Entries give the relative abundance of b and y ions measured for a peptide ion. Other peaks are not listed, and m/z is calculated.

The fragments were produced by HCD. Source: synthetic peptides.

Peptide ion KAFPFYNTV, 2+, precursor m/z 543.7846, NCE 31
969.48[24] b8
868.44[66] b7
754.39[91] b6
740.36[21] y6
591.33[100] b5
496.24[3] y4
485.25[8] b8^2+
444.26[19] b4
347.21[94] b3
333.18[5] y3
219.13[76] y2
200.14[18] b2
118.09[57] y1

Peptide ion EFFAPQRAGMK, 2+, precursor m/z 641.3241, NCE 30
1135.54[8] b10
1005.53[32] y9
1004.49[9] b9
876.44[2] b7
858.46[34] y8
787.42[100] y7
690.37[4] y6
592.28[1] b5
576.80[13] y10^2+
568.27[1] b10^2+
562.31[4] y5
503.27[23] y9^2+
495.22[4] b4
429.73[15] y8^2+
424.19[23] b3
394.22[26] y7^2+
335.17[1] y3
278.15[2] y2
277.12[36] b2
147.11[14] y1

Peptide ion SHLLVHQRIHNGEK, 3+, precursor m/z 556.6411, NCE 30
1217.65[1] y10
1118.58[1] y9
1084.64[1] b9
981.52[2] y8
761.41[9] b13^2+
722.41[100] y12^2+
697.36[1] y6
696.88[2] b12^2+
687.39[1] b6
668.37[2] b11^2+
665.87[45] y11^2+
611.35[3] b10^2+
609.33[16] y10^2+
584.28[2] y5
559.79[12] y9^2+
550.33[2] b5
542.82[1] b9^2+
491.26[3] y8^2+
486.28[1] b8^2+
451.27[4] b4
447.22[4] y4
338.18[19] b3
333.18[3] y3
225.10[58] b2
167.09[2] y3^2+
147.11[6] y1

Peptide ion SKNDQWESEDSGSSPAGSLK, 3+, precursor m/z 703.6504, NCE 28
1363.54[2] b12
1350.60[2] y14
1306.52[2] b11
1221.56[14] y13
1219.49[10] b10
1134.53[6] y12
1104.46[10] b9
1005.48[39] y11
975.42[11] b8
890.46[49] y10
888.38[34] b7
853.35[3] b16^2+
803.43[82] y9
768.84[5] y15^2+
759.34[28] b6
746.40[47] y8
725.79[3] b13^2+
682.27[5] b12^2+
675.80[2] y14^2+
659.37[56] y7
653.76[9] b11^2+
611.28[4] y13^2+
610.25[12] b10^2+
573.26[20] b5
572.34[100] y6
567.77[1] y12^2+
552.73[5] b9^2+
503.25[2] y11^2+
488.21[6] b8^2+
475.29[9] y5
445.73[5] y10^2+
445.20[16] b4
444.70[9] b7^2+
404.25[14] y4
402.22[1] y9^2+
380.17[4] b6^2+
373.71[1] y8^2+
347.23[4] y3
330.19[13] y7^2+
286.67[26] y6^2+
260.20[8] y2
216.13[16] b2
147.11[7] y1

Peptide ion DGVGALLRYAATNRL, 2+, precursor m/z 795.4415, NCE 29
1302.68[1] b13
1188.64[1] b12
1087.59[2] b11
1016.55[2] b10
808.43[4] y7
782.45[1] b8
737.93[100] y14^2+
729.89[11] b14^2+
659.88[1] y12^2+
645.37[2] y6
631.37[1] y11^2+
626.35[1] b7
595.85[1] y10^2+
574.33[2] y5
539.31[1] y9^2+
513.27[2] b6
503.29[1] y4
482.77[1] y8^2+
402.25[1] y3
400.18[2] b5
329.15[1] b4
288.20[1] y2
272.12[1] b3
173.06[1] b2
132.10[1] y1

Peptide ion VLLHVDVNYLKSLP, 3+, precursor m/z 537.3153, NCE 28
1166.66[15] b10
1053.57[13] b9
890.51[28] b8
776.47[21] b7
720.43[7] y6
691.40[15] b12^2+
677.40[27] b6
642.85[4] y11^2+
562.37[9] b5
557.37[14] y5
527.29[6] b9^2+
463.30[8] b4
444.28[11] y4
339.20[4] b6^2+
229.15[6] y2
213.16[13] b2
116.07[100] y1

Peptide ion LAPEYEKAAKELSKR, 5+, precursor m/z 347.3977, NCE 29
902.54[11] y8
831.50[12] y7
760.47[16] y6
726.40[19] y12^2+
661.88[27] y11^2+
632.37[83] y5
580.34[34] y10^2+
516.95[68] y13^3+
515.82[41] y9^2+
503.33[73] y4
484.60[20] y12^3+
451.77[93] y8^2+
441.59[36] y11^3+
416.26[64] y7^2+
411.22[3] b4
390.25[100] y3
380.74[42] y6^2+
344.22[13] y9^3+
316.69[8] y5^2+
303.21[26] y2
301.52[18] y8^3+
282.18[4] b3
277.84[2] y7^3+
254.16[2] y6^3+
252.17[22] y4^2+
195.63[7] y3^2+
185.13[37] b2
175.12[85] y1

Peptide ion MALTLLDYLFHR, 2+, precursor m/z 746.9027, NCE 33
1290.72[3] y10
1177.64[21] y9
1076.59[25] y8
963.50[65] y7
921.48[2] b8
850.42[57] y6
758.41[2] b7
735.39[50] y5
645.86[3] y10^2+
589.32[6] y9^2+
572.33[19] y4
538.80[4] y8^2+
530.30[9] b5
482.26[5] y7^2+
459.25[25] y3
417.22[32] b4
316.17[40] b3
312.18[23] y2
203.08[100] b2
175.12[47] y1

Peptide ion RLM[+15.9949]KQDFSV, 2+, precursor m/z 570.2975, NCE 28
1022.51[5] b8
935.48[36] b7
788.41[71] b6
723.37[9] y6
673.38[30] b5
595.27[5] y5
545.32[23] b4
511.76[84] b8^2+
468.24[100] b7^2+
417.23[60] b3
394.71[48] b6^2+
352.19[19] y3
337.19[4] b5^2+
270.19[10] b2
205.12[62] y2
118.09[7] y1

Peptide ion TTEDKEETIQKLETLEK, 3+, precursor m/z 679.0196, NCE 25
1303.64[2] b11
1175.54[13] b10
1101.65[2] y9
1047.48[23] b9
988.57[26] y8
967.50[12] y16^2+
944.97[23] b16^2+
934.40[31] b8
916.98[100] y15^2+
880.45[10] b15^2+
860.51[43] y7
852.46[48] y14^2+
833.35[23] b7
823.91[9] b14^2+
794.94[39] y13^2+
773.39[19] b13^2+
732.41[61] y6
730.90[26] y12^2+
708.86[16] b12^2+
704.31[12] b6
666.37[19] y11^2+
652.32[11] b11^2+
619.33[28] y5
601.85[38] y10^2+
588.27[9] b10^2+
575.27[8] b5
551.33[11] y9^2+
524.25[4] b9^2+
494.79[21] y8^2+
490.29[23] y4
467.70[9] b8^2+
447.17[16] b4
430.76[18] y7^2+
389.24[6] y3
332.15[6] b3
276.16[22] y2
203.10[68] b2
147.11[48] y1